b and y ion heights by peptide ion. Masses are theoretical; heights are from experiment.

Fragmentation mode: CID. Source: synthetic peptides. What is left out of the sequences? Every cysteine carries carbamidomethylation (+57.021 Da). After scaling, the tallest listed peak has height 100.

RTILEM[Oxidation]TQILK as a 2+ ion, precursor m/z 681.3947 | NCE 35
260.197 43 y2
373.281 14 y3
431.229 29 b7²⁺
484.324 43 b4
495.258 29 b8²⁺
551.800 29 b9²⁺
552.820 14 y9²⁺
613.367 57 b5
749.423 14 y6
760.402 29 b6
989.508 71 b8
1102.593 100 b9
1215.677 71 b10

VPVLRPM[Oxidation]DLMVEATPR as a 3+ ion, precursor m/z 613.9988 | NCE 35
197.128 4 b2
272.172 4 y2
336.687 11 y6²⁺
373.219 9 y3
402.208 4 y7²⁺
444.257 24 y4
462.752 7 b8²⁺
519.294 22 b9²⁺
565.382 4 b5
573.299 50 y5
584.815 50 b10²⁺
634.349 15 b11²⁺
638.307 9 y11²⁺
672.367 37 y6
698.870 24 b12²⁺
716.358 7 y12²⁺
734.389 9 b13²⁺
772.900 41 y13²⁺
784.912 2 b14²⁺
803.408 17 y7
822.434 100 y14²⁺
870.960 48 y15²⁺
916.492 2 y8
1037.581 4 b9
1168.622 9 b10

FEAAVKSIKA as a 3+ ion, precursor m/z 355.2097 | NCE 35
209.637 3 y4²⁺
218.150 2 y2
273.684 3 y5²⁺
277.118 28 b2
323.682 6 b6²⁺
331.234 9 y3
348.155 4 b3
358.737 1 y7²⁺
394.255 100 y8²⁺
418.266 12 y4
419.193 7 b4
423.740 3 b8²⁺
458.777 54 y9²⁺
487.787 2 b9²⁺
518.261 2 b5
546.361 2 y5
645.429 1 y6

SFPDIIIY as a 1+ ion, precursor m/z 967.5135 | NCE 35
408.249 3 y3
447.187 11 b4
521.333 14 y4
560.271 100 b5
673.356 69 b6
786.440 97 b7

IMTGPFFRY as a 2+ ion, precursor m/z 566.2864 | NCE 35
182.081 36 y1
245.132 8 b2
338.182 5 y2
346.180 5 b3
365.190 2 y5²⁺
393.700 2 y6²⁺
403.201 5 b4
444.224 14 y7²⁺
475.749 100 b8²⁺
485.251 8 y3
500.254 5 b5
509.744 10 y8²⁺
647.322 1 b6
729.372 7 y5
786.393 10 y6
794.391 2 b7
887.441 23 y7
950.492 62 b8
1018.482 2 y8

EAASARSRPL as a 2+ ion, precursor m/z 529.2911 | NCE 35
201.087 2 b2
229.155 16 y2
350.217 6 y6²⁺
385.256 8 y3
393.733 5 y7²⁺
415.217 54 b8²⁺
429.251 6 y8²⁺
430.193 2 b5
463.744 20 b9²⁺
464.770 73 y9²⁺
472.288 100 y4
586.294 3 b6
628.389 3 y5
673.326 2 b7
699.426 2 y6
829.427 4 b8

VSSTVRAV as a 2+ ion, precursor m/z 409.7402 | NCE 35
187.108 40 b2
189.123 5 y2
316.690 9 y6²⁺
345.224 14 y3
351.201 9 b7²⁺
360.206 7 y7²⁺
375.187 5 b4
444.293 22 y4
474.256 5 b5
545.341 17 y5
630.357 7 b6
632.373 100 y6
701.394 10 b7
719.405 21 y7

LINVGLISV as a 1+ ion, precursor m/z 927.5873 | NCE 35
341.218 2 b3
440.287 4 b4
488.308 1 y5
497.308 13 b5
587.376 6 y6
610.392 52 b6
701.419 9 y7
723.476 100 b7
810.508 43 b8

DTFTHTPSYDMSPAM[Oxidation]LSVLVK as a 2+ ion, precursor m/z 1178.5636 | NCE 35
359.265 2 y3
458.334 1 y4
465.198 1 b4
530.807 2 y10²⁺
545.366 7 y5
583.243 2 b10²⁺
596.327 5 y11²⁺
602.257 9 b5
648.764 2 b11²⁺
658.450 8 y6
692.280 2 b12²⁺
703.305 45 b6
735.373 3 y13²⁺
740.806 2 b13²⁺
776.325 2 b14²⁺
800.357 2 b7
805.485 4 y7
827.415 4 y15²⁺
849.842 3 b15²⁺
876.522 3 y8
877.939 3 y16²⁺
887.389 2 b8
906.384 3 b16²⁺
946.468 13 y17²⁺
949.900 7 b17²⁺
973.575 16 y9
996.992 7 y18²⁺
999.435 3 b18²⁺
1050.453 11 b9
1055.977 6 b19²⁺
1060.607 12 y10
1070.526 14 y19²⁺
1105.511 9 b20²⁺
1121.050 18 y20²⁺
1165.480 23 b10
1191.648 15 y11
1296.520 9 b11
1306.675 11 y12
1383.552 12 b12
1469.738 4 y13
1480.605 2 b13
1551.642 5 b14
1556.770 6 y14
1653.823 100 y15
1698.677 5 b15
1754.870 17 y16
1811.761 15 b16
1891.929 2 y17
1898.794 3 b17
1997.862 4 b18

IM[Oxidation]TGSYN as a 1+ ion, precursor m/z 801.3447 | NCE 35
261.127 2 b2
296.124 6 y2
362.174 5 b3
419.196 6 b4
440.178 5 y4
506.228 9 b5
541.225 100 y5
669.291 55 b6
688.261 6 y6

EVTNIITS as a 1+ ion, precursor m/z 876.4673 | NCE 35
330.166 2 b3
444.209 5 b4
547.309 2 y5
557.293 72 b5
648.356 6 y6
670.377 100 b6
771.425 56 b7

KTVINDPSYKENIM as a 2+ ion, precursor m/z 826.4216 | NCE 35
263.142 3 y2
329.218 4 b3
428.232 1 b8²⁺
442.302 10 b4
506.228 1 y4
556.345 4 b5
573.811 5 b10²⁺
605.774 4 y10²⁺
634.323 12 y5
638.333 8 b11²⁺
662.316 2 y11²⁺
671.372 100 b6
695.354 24 b12²⁺
711.850 2 y12²⁺
751.896 79 b13²⁺
762.374 23 y13²⁺
768.425 3 b7
797.386 11 y6
855.457 8 b8
884.418 3 y7
981.471 99 y8
1018.520 31 b9
1096.498 10 y9
1146.615 14 b10
1210.541 15 y10
1275.658 9 b11
1323.625 10 y11
1389.701 3 b12
1422.693 5 y12
1523.741 7 y13

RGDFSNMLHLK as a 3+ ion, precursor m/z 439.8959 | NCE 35
130.602 3 y2²⁺
147.113 8 y1
199.132 3 y3²⁺
214.130 2 b2
255.674 7 y4²⁺
260.197 22 y2
282.132 8 b5²⁺
321.194 20 y5²⁺
329.157 46 b3
339.154 3 b6²⁺
378.215 27 y6²⁺
397.256 42 y3
404.674 8 b7²⁺
421.731 13 y7²⁺
476.225 63 b4
495.265 39 y8²⁺
510.340 100 y4
529.745 64 b9²⁺
563.257 42 b5
581.290 3 y10²⁺
586.287 21 b10²⁺
641.380 52 y5
677.300 77 b6
755.423 23 y6
808.341 17 b7
842.455 2 y7
921.425 10 b8

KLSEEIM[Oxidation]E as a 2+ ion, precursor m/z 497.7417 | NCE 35
148.060 16 y1
242.186 8 b2
295.096 76 y2
329.218 6 b3
350.697 3 b6²⁺
408.180 26 y3
424.215 52 b7²⁺
458.261 20 b4
537.222 9 y4
587.304 27 b5
666.265 8 y5
700.388 98 b6
753.297 11 y6
847.423 100 b7